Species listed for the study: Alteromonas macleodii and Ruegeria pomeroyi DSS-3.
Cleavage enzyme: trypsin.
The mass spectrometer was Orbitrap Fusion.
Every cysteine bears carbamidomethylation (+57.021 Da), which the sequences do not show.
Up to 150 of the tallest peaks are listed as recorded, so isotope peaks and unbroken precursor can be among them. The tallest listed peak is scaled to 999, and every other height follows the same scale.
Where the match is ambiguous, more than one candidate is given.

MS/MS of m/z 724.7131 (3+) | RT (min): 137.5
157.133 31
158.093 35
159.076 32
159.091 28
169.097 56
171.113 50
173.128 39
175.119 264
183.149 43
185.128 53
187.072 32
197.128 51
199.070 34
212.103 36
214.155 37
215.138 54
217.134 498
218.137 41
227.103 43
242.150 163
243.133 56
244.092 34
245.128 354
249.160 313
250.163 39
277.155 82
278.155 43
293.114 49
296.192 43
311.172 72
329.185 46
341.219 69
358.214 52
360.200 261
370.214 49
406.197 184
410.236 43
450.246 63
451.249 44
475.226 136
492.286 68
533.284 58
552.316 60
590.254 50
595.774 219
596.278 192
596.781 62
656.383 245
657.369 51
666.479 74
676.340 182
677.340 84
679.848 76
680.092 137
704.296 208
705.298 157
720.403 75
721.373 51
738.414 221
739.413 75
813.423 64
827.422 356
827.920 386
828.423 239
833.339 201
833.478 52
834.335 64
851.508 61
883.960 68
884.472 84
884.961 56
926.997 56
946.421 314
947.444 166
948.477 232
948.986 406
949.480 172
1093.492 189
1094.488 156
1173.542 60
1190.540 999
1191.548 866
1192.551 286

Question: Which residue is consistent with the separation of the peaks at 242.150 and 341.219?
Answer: The two peaks differ by 99.069; this matches valine (V), residue mass 99.068.

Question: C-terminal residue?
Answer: Arginine, i.e. R.

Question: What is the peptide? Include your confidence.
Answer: QLVSVAASLIPFLENDDANR 98%

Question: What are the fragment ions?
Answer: 175.119 -> y1; 360.200 -> y3; 475.226 -> y4; 590.254 -> y5; 704.296 -> y6; 833.339 -> y7; 946.421 -> y8; 1093.492 -> y9; 1190.540 -> y10; 595.774 -> y10²⁺; 242.150 -> b2; 341.219 -> b3; 158.093 -> y1-NH3; 410.236 -> b4-H2O; 738.414 -> b8-H2O; 214.155 -> a2; 159.076 -> int AS; 171.113 -> int VA; 187.072 -> int DA; 215.138 -> int LE-CO; 217.134 -> int PF-CO; 243.133 -> int LE; 244.092 -> int EN; 245.128 -> int PF; 329.185 -> int SVAA; 358.214 -> int IPF; 218.137 -> int PF-CO isotope; 596.278 -> y10²⁺ isotope; 596.781 -> y10²⁺ 2nd isotope; 705.298 -> y6 isotope; 739.413 -> b8-H2O isotope; 834.335 -> y7 isotope; 1094.488 -> y9 isotope; 1191.548 -> y10 isotope; 1192.551 -> y10 2nd isotope

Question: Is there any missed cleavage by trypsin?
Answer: There are none.

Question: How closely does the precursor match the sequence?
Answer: Against the calculated m/z of 724.7147, the error is -2.2 ppm.

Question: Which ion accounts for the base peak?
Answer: m/z 1190.540 corresponds to y10, i.e. the last 10 residues (PFLENDDANR), charge 1+.

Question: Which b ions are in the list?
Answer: b2 and b3.